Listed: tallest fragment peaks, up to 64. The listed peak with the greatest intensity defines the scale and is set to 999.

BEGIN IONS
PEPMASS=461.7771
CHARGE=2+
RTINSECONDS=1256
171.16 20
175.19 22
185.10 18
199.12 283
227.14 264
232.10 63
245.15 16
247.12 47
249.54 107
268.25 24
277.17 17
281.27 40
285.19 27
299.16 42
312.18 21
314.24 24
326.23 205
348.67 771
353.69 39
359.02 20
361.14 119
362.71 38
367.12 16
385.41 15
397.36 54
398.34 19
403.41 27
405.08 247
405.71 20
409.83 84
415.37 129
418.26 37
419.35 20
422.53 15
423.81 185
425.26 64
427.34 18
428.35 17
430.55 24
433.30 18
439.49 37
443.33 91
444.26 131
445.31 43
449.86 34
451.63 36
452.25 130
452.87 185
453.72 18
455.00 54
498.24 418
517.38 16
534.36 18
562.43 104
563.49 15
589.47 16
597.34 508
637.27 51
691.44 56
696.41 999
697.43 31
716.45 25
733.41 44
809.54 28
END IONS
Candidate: IIVVHEGR (prob. 0.99)
Formula: C41H71N13O11
Monoisotopic mass: 921.5396 Da
Matched intensity: 72%
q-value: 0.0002
Protein match: Ribose import ATP-binding protein RbsA (rbsA, P36947)
Protein's organism: Bacillus subtilis
Precursor neutral mass: 921.540 Da
Annotated peaks:
175.19: y1
232.10: y2
361.14: y3
498.24: y4
249.54: y4++
597.34: y5
299.16: y5++
696.41: y6
348.67: y6++
809.54: y7
405.08: y7++
227.14: b2
326.23: b3
425.26: b4
562.43: b5
691.44: b6
199.12: a2
397.36: a4
452.87: prec-H2O++
563.49: b5 isotope
697.43: y6 isotope

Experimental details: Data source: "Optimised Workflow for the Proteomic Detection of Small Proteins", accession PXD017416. Species of origin: Bacillus subtilis subsp. subtilis str. 168. Conditions of this sample: strain: 168 trp+; material: cells; extract: trypsin digest; method: LTQ Orbitrap Elite, CID. The peptides come from proteins digested with trypsin. Dissociation method: CID. The fragment scans are low resolution (about ±0.5 m/z).